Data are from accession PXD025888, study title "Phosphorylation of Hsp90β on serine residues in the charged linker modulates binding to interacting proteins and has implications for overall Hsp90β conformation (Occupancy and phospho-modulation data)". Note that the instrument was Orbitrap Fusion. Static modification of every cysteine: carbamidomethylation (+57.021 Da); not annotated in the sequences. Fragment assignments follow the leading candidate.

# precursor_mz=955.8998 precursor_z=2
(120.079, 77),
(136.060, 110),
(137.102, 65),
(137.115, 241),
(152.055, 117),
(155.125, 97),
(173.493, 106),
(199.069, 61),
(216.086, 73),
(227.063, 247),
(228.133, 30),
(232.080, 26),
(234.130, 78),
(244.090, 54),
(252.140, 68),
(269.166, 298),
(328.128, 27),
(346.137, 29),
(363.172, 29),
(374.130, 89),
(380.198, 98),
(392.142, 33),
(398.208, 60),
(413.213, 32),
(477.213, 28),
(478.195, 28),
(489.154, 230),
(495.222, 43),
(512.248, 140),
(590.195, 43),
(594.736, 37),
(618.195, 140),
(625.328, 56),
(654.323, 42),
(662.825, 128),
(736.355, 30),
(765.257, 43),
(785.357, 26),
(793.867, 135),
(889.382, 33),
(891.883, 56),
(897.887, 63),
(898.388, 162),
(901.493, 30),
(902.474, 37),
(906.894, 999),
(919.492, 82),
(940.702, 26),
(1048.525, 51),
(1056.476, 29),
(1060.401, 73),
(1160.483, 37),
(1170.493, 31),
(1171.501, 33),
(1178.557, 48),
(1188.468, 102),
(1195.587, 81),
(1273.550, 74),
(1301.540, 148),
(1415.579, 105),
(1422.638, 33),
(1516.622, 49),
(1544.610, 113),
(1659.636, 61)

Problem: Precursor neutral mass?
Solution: 1909.785 Da [(m/z − 1.00728) × 2].

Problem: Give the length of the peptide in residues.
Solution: The peptide is 14 residues long.

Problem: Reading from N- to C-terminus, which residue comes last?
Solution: Lysine, K.

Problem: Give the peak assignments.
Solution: 906.894 prec-H3PO4++, 269.166 y2, 227.063 b2-H3PO4, 137.115 y1-H2O, 489.154 b4-H3PO4, 1301.540 b10-H3PO4, 512.248 y4, 618.195 b5-H3PO4, 793.867 y12++, 662.825 y10++, 1544.610 b12-H3PO4, 1415.579 b11-H3PO4, 1188.468 b9-H3PO4, 380.198 y3-H2O, 155.125 y1, 374.130 b3-H3PO4, 919.492 y7, 1195.587 y9, 120.079 immonium F, 1060.401 b8-H3PO4, 252.140 y2-NH3, 398.208 y3, 625.328 y5, 244.090 int NE, 1048.525 y8, 1178.557 y9-NH3, 765.257 b6-H3PO4, 495.222 y4-NH3, 902.474 y7-NH3, 594.736 b9-H3PO4++, 392.142 int FDE, 1422.638 y11-NH3, 228.133 int LN, 901.493 y7-H2O, 736.355 y6-NH3, 785.357 y12-NH3++

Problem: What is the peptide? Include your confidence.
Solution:
1. [Acetyl]-S[Phospho]DFDEFER[Label:13C(6)15N(4)]QLNENK[Label:13C(6)15N(2)] (prob. 99%)

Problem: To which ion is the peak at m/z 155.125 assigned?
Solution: Ion y1 is the peak at m/z 155.125: the last residue (K), charge 1+.

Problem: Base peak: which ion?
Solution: At m/z 906.894: prec-H3PO4++, corresponding to the whole peptide after loss of phosphoric acid.

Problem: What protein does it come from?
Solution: Splicing factor U2AF 65 kDa subunit (U2AF2, P26368), residues 2 to 15.